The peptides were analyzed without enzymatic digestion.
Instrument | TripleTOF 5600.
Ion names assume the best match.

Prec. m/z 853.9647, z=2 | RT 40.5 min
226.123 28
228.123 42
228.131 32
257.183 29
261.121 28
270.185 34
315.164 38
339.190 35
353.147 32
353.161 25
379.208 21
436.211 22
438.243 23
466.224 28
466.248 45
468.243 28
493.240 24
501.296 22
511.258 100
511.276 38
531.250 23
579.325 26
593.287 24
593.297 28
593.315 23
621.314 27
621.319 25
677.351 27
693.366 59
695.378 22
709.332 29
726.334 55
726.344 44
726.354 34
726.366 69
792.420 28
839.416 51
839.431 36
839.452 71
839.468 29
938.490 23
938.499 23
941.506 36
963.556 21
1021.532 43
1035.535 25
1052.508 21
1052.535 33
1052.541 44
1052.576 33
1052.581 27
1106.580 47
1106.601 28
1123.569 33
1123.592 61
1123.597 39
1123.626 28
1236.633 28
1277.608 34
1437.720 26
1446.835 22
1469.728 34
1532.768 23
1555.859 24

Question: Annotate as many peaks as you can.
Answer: 261.121 y2, 511.258 y4, 726.354 y6, 839.431 y7, 938.499 y8, 1052.541 y9, 1123.592 y10, 1236.633 y11, 1437.720 y13, 270.185 b3, 1446.835 b14, 709.332 y6-17, 1035.535 y9-17, 1106.580 y10-17, 1532.768 y14-18, 963.556 b10-18, 315.164 internal-LNS, 379.208 internal-QHL

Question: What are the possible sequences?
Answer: GVLNSLANVLSQHLNQ - 99%